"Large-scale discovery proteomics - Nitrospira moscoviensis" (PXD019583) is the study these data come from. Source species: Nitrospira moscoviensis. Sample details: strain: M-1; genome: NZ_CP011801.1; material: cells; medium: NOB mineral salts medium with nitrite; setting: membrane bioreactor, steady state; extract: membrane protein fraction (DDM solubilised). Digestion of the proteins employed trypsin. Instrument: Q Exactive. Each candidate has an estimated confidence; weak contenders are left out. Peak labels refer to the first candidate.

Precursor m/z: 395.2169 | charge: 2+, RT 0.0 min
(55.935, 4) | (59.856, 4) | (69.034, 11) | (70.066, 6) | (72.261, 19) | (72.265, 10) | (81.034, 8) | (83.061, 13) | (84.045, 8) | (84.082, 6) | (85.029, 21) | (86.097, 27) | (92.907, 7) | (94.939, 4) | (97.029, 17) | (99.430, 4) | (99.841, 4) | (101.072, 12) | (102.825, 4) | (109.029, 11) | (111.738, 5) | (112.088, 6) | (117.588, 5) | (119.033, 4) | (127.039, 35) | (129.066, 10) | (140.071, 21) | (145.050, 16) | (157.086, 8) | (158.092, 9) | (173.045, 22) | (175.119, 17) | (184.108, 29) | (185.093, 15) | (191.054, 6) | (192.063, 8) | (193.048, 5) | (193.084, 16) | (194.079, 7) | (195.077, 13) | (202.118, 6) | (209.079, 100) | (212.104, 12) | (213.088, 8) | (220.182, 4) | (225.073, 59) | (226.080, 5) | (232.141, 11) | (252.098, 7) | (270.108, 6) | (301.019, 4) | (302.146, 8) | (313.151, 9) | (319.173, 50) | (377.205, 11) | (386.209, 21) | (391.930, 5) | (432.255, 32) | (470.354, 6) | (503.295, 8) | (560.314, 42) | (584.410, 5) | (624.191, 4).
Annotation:
- 175.119: y1 +R
- 232.141: y2 +G
- 319.173: y3 +S
- 432.255: y4 +L
- 503.295: y5 +A
- 560.314: y6 +G
- 158.092: y1-NH3
- 302.146: y3-NH3
- 212.104: b2-H2O
- 213.088: b2-NH3
- 270.108: b3-NH3
- 101.072: a1
- 202.118: a2
- 386.209: parent-H2O++
- 84.045: imm Q-NH3
- 86.097: imm L/I
- 112.088: imm R-NH3
Peptide: QTGALSGR
How sure: 0.99
Chemical formula: C31H56N12O12 | Calculated mass: 788.4141 Da | Precursor error: +6.6 ppm | Explained intensity: 32% | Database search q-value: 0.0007 | Protein match: Putative Outer membrane protein, OmpA/MotB family (NITMOv2_0198, A0A0K2G6R5) | Position in protein: 74-81 | Neutral mass: 788.419 Da | Residues the ladder does not order: Q1-T2